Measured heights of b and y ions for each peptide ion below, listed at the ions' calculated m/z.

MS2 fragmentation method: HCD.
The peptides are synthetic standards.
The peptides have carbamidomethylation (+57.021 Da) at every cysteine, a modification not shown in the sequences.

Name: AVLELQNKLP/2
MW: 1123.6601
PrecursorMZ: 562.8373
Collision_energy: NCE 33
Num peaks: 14
171.113 79 b2
284.197 21 b3
356.721 4 y6^2
357.250 13 y3
413.239 12 b4
471.293 19 y4
477.785 7 y8^2
526.324 3 b5
599.351 36 y5
654.382 1 b6
712.435 100 y6
841.478 85 y7
954.562 92 y8
1053.630 2 y9

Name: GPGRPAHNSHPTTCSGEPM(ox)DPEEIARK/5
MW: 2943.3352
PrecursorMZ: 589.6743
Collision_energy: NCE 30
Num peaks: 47
147.113 2 y1
155.081 2 b2
212.103 1 b3
244.171 1 y4^2
303.214 2 y2
308.692 2 y5^2
337.180 9 b7^2
368.204 5 b4
374.251 15 y3
401.201 22 y10^3
403.867 8 b12^3
421.740 70 y7^2
437.550 2 b13^3
437.718 1 b9^2
479.254 7 y8^2
487.335 14 y4
490.893 5 b14^3
506.247 38 b10^2
519.904 4 b15^3
536.294 3 b6
538.911 5 b16^3
545.576 7 y14^3
552.771 5 y9^2
554.773 2 b11^2
581.925 29 b17^3
601.298 100 y10^2
605.297 10 b12^2
614.276 2 b18^3
616.378 24 y5
645.293 2 y17^3
655.821 12 b13^2
673.353 2 b7
694.330 9 y12^2
735.836 13 b14^2
737.846 11 y13^2
745.420 15 y6
779.352 10 b15^2
807.863 42 b16^2
817.861 6 y14^2
842.473 63 y7
868.385 4 y15^2
872.384 55 b17^2
874.428 6 b9
957.500 18 y8
1011.487 14 b10
1104.535 2 y9
1201.588 4 y10

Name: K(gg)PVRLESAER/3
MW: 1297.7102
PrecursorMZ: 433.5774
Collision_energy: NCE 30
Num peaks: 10
175.119 5 y1
375.199 1 y3
419.251 1 b6^2
430.733 6 y7^2
462.231 6 y4
480.267 13 y8^2
528.793 100 y9^2
591.273 2 y5
595.367 1 b4
704.357 2 y6